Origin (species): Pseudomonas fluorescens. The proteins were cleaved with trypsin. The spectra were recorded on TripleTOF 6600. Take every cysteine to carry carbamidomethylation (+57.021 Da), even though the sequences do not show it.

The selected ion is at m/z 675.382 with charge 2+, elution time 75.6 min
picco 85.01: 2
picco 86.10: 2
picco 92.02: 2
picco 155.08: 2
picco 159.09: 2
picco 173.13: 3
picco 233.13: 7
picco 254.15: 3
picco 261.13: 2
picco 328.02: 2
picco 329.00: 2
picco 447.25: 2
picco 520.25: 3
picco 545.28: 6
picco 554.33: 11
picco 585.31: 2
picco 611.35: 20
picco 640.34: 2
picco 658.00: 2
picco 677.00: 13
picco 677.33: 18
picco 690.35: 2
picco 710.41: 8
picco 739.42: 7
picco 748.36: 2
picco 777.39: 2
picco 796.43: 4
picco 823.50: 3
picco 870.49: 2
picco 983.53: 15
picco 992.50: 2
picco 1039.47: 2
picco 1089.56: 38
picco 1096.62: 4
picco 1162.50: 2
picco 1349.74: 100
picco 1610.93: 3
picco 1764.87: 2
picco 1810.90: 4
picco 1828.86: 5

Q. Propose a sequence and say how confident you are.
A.
- GPVLCLVGPPGVGK (confidence 0.99)

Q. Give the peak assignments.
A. y6 (554.33), y7 +G (611.35), y8 +V (710.41), y9 +L (823.50), y10 +C (983.53), y11 +L (1096.62), b2 +GP (155.08), b3 +V (254.15), b6 +LCL (640.34), b7 +V (739.42), b8 +G (796.43), Imm-L/I (86.10)

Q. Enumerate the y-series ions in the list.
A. y6, y7, y8, y9, y10 and y11.

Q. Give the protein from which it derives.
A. Lon protease (lon, B7TX41), residues 345 to 358 (other genes whose proteins hold it: 3).

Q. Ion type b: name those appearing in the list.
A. b2, b3, b6, b7 and b8.

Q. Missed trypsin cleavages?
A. Missed sites: 0.